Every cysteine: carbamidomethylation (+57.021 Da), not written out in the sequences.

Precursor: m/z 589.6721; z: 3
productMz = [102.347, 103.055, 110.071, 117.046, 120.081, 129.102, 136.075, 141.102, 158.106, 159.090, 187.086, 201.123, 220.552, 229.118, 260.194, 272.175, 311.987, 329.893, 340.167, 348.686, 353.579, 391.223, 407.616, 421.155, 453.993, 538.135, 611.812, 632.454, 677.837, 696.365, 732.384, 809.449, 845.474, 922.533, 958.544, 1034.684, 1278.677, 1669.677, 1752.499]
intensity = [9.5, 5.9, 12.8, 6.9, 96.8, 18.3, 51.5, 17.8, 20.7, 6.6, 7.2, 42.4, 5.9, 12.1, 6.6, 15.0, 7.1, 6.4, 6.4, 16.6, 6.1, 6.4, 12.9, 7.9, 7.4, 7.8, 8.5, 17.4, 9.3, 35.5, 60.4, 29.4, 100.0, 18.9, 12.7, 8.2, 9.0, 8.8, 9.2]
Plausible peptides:
  DLKPQNLLINTEGAIK, probability 0.90
Modifications: none | Matched intensity: 48% | Cleavages seen: 6 of 15 | From protein: Cyclin-dependent kinase 2 (CDK2, P24941) | Taxon: Homo sapiens | Precursor neutral mass: 1765.994 Da | Order not fixed by the main ion series: D1-L2, K3-N6, N10-A14, I15-K16
Annotated peaks: y1-H2O (129.102) | a2 (201.123) | b2 (229.118) | y2 (260.194) | b6-NH3++ (340.167) | b6++ (348.686) | b6 (696.365) | y7 (732.384) | b7 (809.449) | y8 (845.474) | b8 (922.533) | y9 (958.544)

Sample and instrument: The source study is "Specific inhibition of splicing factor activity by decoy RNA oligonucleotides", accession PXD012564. Sample source (organism): Homo sapiens. Conditions of this sample: strain: HEK293; material: nuclear extract; extract: biotinylated RNA oligonucleotide pull-down. Digest: trypsin. Measurements were performed with Q Exactive as the instrument. The peak lists were processed by MaxQuant, which moves fragments of known charge to their 1+ m/z.